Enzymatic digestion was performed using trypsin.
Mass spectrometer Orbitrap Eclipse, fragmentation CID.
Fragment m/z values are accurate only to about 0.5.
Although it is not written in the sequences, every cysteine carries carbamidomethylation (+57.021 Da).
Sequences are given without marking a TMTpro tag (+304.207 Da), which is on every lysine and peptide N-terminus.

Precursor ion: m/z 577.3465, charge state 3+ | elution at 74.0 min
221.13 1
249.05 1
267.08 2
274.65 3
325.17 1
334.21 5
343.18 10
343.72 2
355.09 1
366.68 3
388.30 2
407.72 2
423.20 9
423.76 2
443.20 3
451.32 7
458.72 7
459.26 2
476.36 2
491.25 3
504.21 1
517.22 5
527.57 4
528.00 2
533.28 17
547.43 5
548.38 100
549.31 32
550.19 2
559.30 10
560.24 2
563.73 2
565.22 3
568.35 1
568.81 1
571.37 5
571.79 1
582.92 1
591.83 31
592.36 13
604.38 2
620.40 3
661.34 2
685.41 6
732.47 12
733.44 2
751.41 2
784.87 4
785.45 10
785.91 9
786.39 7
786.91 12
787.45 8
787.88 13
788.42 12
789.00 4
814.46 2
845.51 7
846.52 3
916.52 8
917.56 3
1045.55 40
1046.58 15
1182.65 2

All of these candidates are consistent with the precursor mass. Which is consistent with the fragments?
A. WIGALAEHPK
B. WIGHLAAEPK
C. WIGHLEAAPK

Selected: A, WIGALAEHPK. The number of matched b and y ions is 19 for A, 11 for B and 10 for C.

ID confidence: 0.99
Fragment matches:
mz,ion
451.32,y1
548.38,y2
274.65,y2++
685.41,y3
343.18,y3++
814.46,y4
407.72,y4++
443.20,y5++
563.73,y8++
620.40,y9++
491.25,b1
604.38,b2
661.34,b3
732.47,b4
845.51,b5
423.20,b5++
916.52,b6
458.72,b6++
1045.55,b7
1182.65,b8
591.83,b8++
571.37,parent-H2O+++
549.31,y2 isotope
733.44,b4 isotope
846.52,b5 isotope
917.56,b6 isotope
1046.58,b7 isotope